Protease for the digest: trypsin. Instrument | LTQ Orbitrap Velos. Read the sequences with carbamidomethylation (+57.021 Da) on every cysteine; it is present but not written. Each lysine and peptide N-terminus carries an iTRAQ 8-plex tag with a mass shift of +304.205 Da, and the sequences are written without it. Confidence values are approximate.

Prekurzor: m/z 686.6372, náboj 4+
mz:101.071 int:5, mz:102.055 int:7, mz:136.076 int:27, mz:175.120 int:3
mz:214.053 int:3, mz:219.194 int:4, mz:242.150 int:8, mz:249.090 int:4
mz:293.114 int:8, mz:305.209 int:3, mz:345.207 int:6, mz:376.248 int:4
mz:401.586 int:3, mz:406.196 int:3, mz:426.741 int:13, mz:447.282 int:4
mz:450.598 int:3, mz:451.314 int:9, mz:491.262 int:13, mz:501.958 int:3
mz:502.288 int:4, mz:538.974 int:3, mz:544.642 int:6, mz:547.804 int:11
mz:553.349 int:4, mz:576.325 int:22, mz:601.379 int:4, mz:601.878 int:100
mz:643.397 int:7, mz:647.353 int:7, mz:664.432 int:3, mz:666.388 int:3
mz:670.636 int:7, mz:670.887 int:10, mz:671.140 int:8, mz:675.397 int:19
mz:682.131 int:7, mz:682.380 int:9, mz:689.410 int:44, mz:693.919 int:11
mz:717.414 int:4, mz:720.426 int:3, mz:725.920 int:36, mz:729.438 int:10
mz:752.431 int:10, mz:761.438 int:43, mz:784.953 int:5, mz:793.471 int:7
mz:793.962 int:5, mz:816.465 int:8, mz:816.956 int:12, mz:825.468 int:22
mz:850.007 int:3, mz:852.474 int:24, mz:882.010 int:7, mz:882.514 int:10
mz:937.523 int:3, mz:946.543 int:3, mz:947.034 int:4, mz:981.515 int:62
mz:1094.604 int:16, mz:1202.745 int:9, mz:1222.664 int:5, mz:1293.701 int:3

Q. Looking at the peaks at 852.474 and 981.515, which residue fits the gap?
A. The separation is 129.041, consistent with glutamate (E) at residue mass 129.043.

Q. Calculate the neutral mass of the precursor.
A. In daltons, 2742.520, from (m/z − 1.00728) × 4.

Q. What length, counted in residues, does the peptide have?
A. Its length is 20 residues.

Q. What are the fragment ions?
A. 175.120 [y1 +R] | 664.432 [y3 +GK] | 553.349 [y8^2] | 1202.745 [y9 +P] | 601.878 [y9^2] | 401.586 [y9^3] | 675.397 [y10^2 +M[+15.9949]] | 450.598 [y10^3] | 725.920 [y11^2 +T] | 761.438 [y12^2 +A] | 825.468 [y13^2 +Q] | 882.010 [y14^2 +L] | 946.543 [y15^2 +E] | 376.248 [b1 +A] | 447.282 [b2 +A] | 576.325 [b3 +E] | 689.410 [b4 +L] | 852.474 [b5 +Y] | 981.515 [b6 +E] | 1094.604 [b7 +L] | 1222.664 [b8 +Q] | 1293.701 [b9 +A] | 643.397 [y10-CH4SO^2] | 666.388 [y10-H2O^2] | 693.919 [y11-CH4SO^2] | 717.414 [y11-NH3^2] | 729.438 [y12-CH4SO^2] | 752.431 [y12-H2O^2] | 793.471 [y13-CH4SO^2] | 816.465 [y13-H2O^2] | 816.956 [y13-NH3^2] | 850.007 [y14-CH4SO^2] | 937.523 [y15-H2O^2] | 670.636 [parent-CH4SO^4] | 682.131 [parent-H2O^4] | 682.380 [parent-NH3^4] | 242.150 [internal-LQ] | 249.090 [internal-TM[+15.9949]] | 293.114 [internal-YE] | 406.196 [internal-ELY] | 101.071 [imm. Q] | 102.055 [imm. E] | 136.076 [imm. Y] | 305.209 [tag ion] | 670.887 [parent-CH4SO^4 iso1] | 671.140 [parent-CH4SO^4 iso2] | 882.514 [y14^2 iso1]

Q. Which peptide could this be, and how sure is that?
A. AAELYELQATM[+15.9949]PGTALVGKR 0.99

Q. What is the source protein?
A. isoleucine--tRNA ligase (PTTT1_LOCUS22731, A0A8J9X4S7), residues 243 to 262.

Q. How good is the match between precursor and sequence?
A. The theoretical value, m/z 686.6373, yields a relative error of -0.1 ppm.